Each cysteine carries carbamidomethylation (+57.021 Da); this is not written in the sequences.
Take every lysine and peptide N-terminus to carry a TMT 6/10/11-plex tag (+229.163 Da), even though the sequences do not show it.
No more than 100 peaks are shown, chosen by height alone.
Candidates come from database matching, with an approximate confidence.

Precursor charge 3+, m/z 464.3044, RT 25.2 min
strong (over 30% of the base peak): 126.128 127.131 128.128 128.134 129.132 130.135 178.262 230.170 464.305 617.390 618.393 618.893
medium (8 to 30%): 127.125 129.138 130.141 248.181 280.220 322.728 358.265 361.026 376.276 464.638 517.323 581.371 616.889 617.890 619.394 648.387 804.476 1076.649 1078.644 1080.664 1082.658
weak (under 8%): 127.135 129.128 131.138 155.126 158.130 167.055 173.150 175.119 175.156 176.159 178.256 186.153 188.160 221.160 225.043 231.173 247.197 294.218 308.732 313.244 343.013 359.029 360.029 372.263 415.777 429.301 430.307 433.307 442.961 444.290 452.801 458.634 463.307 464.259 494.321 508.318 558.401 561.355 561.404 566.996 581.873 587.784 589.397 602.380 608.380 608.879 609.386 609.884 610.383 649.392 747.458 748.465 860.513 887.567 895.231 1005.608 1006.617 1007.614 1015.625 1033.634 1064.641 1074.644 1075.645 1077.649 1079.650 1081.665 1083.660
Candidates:
  KGVSGQK: 0.99
Chemical formula: C53[13C]12H114N13[15N]3O16
Theoretical neutral mass: 1389.8912 Da
Explained intensity: 63%
Cleavages seen: 6 of 6
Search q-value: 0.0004
Measured neutral mass: 1389.891 Da
Residues whose order the peaks leave open: none
Annotated peaks: 127.131 [reporter], 129.132 [reporter], 128.134 [reporter], 128.128 [reporter], 464.305 [parent+++], 130.135 [reporter], 126.128 [reporter], 230.170 [tag ion], 358.265 [y(1)-H2O], 464.638 [parent+++ M+1], 129.138 [reporter], 127.125 [reporter], 648.387 [y(4)], 130.141 [reporter], 804.476 [y(6)], 376.276 [y(1)], 322.728 [b(2)++], 561.355 [y(3)], 372.263 [b(3)++], 649.392 [y(4) M+1], 1015.625 [b(6)], 415.777 [b(4)++], 231.173 [tag ion M+1], 294.218 [b(1)++], 129.128 [reporter], 508.318 [b(6)++], 747.458 [y(5)], 127.135 [reporter], 131.138 [reporter], 748.465 [y(5) M+1], 887.567 [b(5)], 444.290 [b(5)++]

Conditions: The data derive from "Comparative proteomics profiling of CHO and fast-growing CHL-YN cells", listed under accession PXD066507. Sample origin: Cricetulus griseus. Experimental condition: tmt channels: CHO-K1-IgG cells, CHL-YN-IgG cells, lung tissue (triplicates); fraction: 23. Protease for the digest: trypsin. Setup: Orbitrap Fusion Lumos, HCD.